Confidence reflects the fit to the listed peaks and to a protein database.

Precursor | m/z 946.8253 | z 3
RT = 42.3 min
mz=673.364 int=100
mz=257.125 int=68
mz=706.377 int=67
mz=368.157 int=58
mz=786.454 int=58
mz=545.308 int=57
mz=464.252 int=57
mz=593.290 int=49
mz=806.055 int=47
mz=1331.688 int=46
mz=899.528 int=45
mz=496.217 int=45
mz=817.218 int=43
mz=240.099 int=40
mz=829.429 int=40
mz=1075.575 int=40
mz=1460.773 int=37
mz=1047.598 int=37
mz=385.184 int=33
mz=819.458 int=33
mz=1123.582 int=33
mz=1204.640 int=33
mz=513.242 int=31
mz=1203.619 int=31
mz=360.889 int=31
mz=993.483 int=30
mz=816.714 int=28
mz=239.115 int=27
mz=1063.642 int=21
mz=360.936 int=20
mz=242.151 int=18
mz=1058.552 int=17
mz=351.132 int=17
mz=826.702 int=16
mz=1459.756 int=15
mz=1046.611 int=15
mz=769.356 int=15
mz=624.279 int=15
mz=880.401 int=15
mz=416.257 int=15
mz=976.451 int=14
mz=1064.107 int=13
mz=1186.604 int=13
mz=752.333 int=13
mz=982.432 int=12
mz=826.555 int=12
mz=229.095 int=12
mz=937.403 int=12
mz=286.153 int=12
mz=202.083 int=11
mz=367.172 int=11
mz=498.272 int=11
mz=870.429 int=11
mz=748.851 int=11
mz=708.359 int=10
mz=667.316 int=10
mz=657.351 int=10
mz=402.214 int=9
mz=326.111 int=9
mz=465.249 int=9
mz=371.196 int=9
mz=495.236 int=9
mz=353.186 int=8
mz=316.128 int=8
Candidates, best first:
#1 QQQQQQQLLQQQQQQQILESTTR 99%
Molecular formula: C116H196N40O43; Calculated monoisotopic mass: 2837.4380 Da; Intensity explained: 50%; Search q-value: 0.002; Taxon: Dictyostelium discoideum; Order not shown by the fragments: Q7-L9, S20-R23
Fragment ions: 239.115 = b2-H2O, 240.099 = b2-NH3, 242.151 = QL internal, 257.125 = b2, 367.172 = b3-H2O, 368.157 = b3-NH3, 385.184 = b3, 464.252 = y4, 465.249 = y8-H2O++, 495.236 = b4-H2O, 496.217 = b4-NH3, 513.242 = b4, 593.290 = y5, 624.279 = b5-NH3, 657.351 = y11-H2O++, 706.377 = y6, 752.333 = b6-NH3, 769.356 = b6, 819.458 = y7, 880.401 = b7-NH3, 993.483 = b8-NH3, 1058.552 = y9-NH3, 1075.575 = y9, 1123.582 = b9, 1186.604 = y10-NH3, 1203.619 = y10, 1331.688 = y11, 1459.756 = y12

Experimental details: Organism(s): Dictyostelium discoideum. Peptides were generated by digestion with trypsin. Setup: Q Exactive, HCD.